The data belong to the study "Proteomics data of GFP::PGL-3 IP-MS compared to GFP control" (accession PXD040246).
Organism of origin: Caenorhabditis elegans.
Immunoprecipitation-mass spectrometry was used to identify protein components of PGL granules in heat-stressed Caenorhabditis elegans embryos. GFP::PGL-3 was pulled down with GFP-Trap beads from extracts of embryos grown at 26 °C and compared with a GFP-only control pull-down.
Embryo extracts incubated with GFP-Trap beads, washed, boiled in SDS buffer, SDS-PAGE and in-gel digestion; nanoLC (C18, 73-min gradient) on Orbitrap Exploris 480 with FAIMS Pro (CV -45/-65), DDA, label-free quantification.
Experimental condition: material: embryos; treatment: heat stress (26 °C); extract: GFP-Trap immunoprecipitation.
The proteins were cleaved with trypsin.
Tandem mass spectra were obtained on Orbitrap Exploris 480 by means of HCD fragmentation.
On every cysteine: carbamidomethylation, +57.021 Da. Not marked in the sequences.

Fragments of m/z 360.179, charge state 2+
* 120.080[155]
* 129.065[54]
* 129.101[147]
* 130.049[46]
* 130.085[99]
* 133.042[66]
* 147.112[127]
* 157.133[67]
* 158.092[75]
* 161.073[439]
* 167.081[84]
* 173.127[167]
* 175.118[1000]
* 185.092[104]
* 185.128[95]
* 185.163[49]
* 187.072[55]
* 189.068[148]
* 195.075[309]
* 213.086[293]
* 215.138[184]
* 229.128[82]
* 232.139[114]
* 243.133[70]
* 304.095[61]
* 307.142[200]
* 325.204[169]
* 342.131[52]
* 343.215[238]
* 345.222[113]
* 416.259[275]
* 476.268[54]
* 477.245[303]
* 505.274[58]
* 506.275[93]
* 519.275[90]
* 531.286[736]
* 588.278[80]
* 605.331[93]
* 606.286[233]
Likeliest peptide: GMDAIGR
Assignment confidence: firm
Lower-ranked matches: none
Calculated monoisotopic mass: 718.3432 Da
Bond coverage: 5 of 6
From protein: Probable UDP-N-acetylglucosamine pyrophosphorylase (C36A4.4, Q18493)
Location: 93-99
Observed mass: 718.343 Da
Ion assignments: 175.118 is y1 +R | 232.139 is y2 +G | 345.222 is y3 +I | 416.259 is y4 +A | 531.286 is y5 +D | 189.068 is b2 +GM | 304.095 is b3 +D | 158.092 is y1-NH3 | 161.073 is a2 | 157.133 is int AI-CO | 185.128 is int AI | 187.072 is int DA